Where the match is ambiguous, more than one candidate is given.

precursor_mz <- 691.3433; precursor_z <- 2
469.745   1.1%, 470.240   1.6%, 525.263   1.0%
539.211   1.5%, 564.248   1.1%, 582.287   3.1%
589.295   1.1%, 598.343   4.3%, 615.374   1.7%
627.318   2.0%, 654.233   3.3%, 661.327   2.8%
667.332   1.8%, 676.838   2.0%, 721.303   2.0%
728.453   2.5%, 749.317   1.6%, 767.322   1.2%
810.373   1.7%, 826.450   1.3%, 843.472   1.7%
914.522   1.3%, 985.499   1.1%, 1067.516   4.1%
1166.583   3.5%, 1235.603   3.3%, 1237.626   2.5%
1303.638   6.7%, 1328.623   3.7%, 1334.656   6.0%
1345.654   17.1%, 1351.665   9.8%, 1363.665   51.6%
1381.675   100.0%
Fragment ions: [(615.374, "y(5)"), (728.453, "y(6)"), (843.472, "y(7)"), (914.522, "y(8)"), (1067.516, "y(9)"), (1166.583, "y(10)"), (627.318, "y(11)(2+)"), (539.211, "b(5)"), (654.233, "b(6)"), (767.322, "b(7)"), (598.343, "y(5)-NH3"), (826.450, "y(7)-NH3"), (525.263, "y(9)-H2O(2+)"), (1235.603, "y(11)-H2O"), (749.317, "b(7)-H2O"), (1381.675, "precursor")]
Rank 1: QSVEADINGLRR and an aluminium ion in place of three protons (+23.958 Da), position not fixed by the fragments (40%)
Measured neutral mass: 1380.672 Da

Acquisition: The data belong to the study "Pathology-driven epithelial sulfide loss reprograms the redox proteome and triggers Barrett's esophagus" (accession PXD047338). The sample was sourced from Homo sapiens. Recorded for this sample: material: esophageal biopsy. Protease: trypsin. The instrument used was timsTOF Pro 2.